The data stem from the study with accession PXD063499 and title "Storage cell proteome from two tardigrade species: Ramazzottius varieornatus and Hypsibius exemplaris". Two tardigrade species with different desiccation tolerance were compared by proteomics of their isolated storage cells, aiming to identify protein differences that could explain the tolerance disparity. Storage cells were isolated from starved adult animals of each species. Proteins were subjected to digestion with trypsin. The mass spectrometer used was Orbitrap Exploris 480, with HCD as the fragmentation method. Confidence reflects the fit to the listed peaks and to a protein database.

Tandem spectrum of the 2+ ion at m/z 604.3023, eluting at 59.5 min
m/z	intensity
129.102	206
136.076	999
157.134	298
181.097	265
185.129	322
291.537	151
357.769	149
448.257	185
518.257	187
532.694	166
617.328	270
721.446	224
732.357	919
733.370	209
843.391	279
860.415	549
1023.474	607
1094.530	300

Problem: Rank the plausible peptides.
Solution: LAYQDVEVDR
Chance of being right: 99%
Also possible: none

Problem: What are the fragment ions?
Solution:
136.08,immonium Y
157.13,a2
185.13,b2
518.26,y4
617.33,y5
732.36,y6
843.39,y7-NH3
860.42,y7
1023.47,y8